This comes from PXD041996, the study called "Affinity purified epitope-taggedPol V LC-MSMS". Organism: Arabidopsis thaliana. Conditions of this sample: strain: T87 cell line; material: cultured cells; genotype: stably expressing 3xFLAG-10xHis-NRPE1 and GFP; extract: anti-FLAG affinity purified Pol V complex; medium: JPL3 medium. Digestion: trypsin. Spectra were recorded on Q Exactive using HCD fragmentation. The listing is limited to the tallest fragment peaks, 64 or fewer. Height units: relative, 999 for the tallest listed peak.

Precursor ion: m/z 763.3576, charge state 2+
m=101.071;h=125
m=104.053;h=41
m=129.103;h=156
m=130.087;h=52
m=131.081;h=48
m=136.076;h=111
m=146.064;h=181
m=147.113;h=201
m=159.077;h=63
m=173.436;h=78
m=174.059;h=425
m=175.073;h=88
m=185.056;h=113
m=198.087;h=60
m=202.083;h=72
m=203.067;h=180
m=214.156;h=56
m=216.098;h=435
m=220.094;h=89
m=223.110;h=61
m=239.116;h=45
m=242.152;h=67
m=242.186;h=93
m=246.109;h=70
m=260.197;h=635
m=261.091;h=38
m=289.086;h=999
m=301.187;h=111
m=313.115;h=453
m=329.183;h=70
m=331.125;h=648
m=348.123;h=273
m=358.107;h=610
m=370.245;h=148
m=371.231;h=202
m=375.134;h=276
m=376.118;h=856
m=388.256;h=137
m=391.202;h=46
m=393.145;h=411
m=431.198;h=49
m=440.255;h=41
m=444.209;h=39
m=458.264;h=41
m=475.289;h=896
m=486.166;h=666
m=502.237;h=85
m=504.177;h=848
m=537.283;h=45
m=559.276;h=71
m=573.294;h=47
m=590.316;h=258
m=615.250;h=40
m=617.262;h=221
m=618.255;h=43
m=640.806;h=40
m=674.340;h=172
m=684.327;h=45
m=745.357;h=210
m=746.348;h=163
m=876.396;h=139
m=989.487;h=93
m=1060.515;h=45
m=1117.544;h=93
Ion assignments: 537.283 y4 | 674.340 y5 +H | 876.396 y7 +SD | 989.487 y8 +L | 1060.515 y9 +A | 1117.544 y10 +G | 559.276 y10^2 | 640.806 y11^2 +Y | 684.327 y12^2 +S | 159.077 b2 +SA | 246.109 b3 +S | 131.081 a2 | 101.071 imm(Q) | 136.076 imm(Y)
Interpretation: SASYGALSDHQFSR (fairly high)
Modified residues: none
Precursor neutral mass: 1524.701 Da
Stretches of unproven order: S1-A2, S8-D9, Q11-R14